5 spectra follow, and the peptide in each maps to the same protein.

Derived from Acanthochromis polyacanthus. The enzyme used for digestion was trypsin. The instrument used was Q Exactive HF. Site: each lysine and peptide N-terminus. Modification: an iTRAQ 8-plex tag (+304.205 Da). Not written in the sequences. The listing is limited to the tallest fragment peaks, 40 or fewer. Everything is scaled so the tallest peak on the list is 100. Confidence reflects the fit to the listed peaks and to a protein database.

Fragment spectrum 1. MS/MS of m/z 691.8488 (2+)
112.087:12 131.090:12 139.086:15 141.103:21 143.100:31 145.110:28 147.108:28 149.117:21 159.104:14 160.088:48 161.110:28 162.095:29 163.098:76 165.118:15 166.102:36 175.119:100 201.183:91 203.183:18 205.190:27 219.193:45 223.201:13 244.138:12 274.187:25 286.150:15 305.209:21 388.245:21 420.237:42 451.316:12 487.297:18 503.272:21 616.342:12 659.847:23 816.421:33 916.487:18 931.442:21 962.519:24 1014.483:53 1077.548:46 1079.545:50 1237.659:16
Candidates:
1. M[+15.9949]DAEEALQR 0.99
Peak annotations: y1 (175.119); y4 (487.297); y5 (616.342); y7 (816.421); y8 (931.442); y2-NH3 (286.150); precursor-CH4SO^2+ (659.847); R-NH3 immonium (112.087)

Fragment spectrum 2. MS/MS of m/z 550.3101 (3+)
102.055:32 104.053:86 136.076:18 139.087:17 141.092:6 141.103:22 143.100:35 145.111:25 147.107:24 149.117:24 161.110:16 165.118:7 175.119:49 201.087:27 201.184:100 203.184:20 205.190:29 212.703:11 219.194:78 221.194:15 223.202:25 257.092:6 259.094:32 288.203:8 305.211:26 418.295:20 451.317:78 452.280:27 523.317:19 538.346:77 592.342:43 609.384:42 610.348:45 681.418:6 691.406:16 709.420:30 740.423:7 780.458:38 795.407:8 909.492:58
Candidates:
1. FASVAEMASK 0.99
Peak annotations: y1 (451.317); y2 (538.346); y3 (609.384); y4 (740.423); b1 (452.280); b2 (523.317); b3 (610.348); b4 (709.420); b5 (780.458); b6 (909.492); b3-H2O (592.342); b4-H2O (691.406); a4 (681.418); internal AE (201.087); E immonium (102.055); M immonium (104.053); intact tag (305.211)

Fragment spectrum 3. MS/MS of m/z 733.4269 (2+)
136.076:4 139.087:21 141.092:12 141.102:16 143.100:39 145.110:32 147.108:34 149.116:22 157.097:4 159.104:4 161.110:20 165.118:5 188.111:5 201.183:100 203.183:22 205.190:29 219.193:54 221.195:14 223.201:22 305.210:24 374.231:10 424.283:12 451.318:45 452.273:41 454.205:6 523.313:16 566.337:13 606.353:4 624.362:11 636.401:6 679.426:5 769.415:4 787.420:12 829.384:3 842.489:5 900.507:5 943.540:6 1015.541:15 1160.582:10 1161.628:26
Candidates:
1. FATYIDK 0.99
Peak annotations: y1 (451.318); y2 (566.337); y3 (679.426); y4 (842.489); y5 (943.540); b1 (452.273); b2 (523.313); b3 (624.362); b4 (787.420); b5 (900.507); b6 (1015.541); b3-H2O (606.353); b4-H2O (769.415); a1 (424.283); Y immonium (136.076); intact tag (305.210)

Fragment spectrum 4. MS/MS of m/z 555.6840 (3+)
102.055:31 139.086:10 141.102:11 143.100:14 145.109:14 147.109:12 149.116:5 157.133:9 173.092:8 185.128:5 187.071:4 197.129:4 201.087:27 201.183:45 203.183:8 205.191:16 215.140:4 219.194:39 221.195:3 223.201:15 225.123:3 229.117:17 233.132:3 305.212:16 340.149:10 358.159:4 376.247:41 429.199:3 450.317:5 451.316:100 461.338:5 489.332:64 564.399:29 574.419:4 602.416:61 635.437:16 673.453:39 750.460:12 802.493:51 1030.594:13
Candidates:
1. ALLAELDALK 0.99
Peak annotations: y1 (451.316); y2 (564.399); y3 (635.437); y4 (750.460); b1 (376.247); b2 (489.332); b3 (602.416); b4 (673.453); b5 (802.493); b7 (1030.594); a2 (461.338); a3 (574.419); internal LA-CO (157.133); internal AE-CO (173.092); internal LA (185.128); internal DA (187.071); internal AE (201.087); internal LD (229.117); internal ELD-H2O (340.149); internal ELD (358.159); internal AELD (429.199); E immonium (102.055); intact tag (305.212)

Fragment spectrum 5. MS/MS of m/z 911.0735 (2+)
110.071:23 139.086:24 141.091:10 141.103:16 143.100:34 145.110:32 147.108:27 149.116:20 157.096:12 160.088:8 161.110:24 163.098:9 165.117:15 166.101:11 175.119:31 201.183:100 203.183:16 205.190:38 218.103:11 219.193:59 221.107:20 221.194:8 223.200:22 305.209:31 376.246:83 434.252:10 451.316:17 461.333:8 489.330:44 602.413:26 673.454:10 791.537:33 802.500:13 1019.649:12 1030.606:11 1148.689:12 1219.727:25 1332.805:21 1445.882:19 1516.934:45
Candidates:
1. ALLAELDALKR 0.99
Peak annotations: y1 (175.119); y4 (791.537); y6 (1019.649); y7 (1148.689); y8 (1219.727); y9 (1332.805); y10 (1445.882); b1 (376.246); b2 (489.330); b3 (602.413); b4 (673.454); b5 (802.500); b7 (1030.606); a2 (461.333); intact tag (305.209)

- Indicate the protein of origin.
  Neuronal intermediate filament family member 2 (A0A3Q1G6P4).

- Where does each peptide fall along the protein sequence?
  FATYIDK (89-95), ALLAELDALK (105-114), ALLAELDALKR (105-115), MDAEEALQR (174-182), FASVAEMASK (272-281).

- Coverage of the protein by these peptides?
  In residues: 37 of 397, or 9%.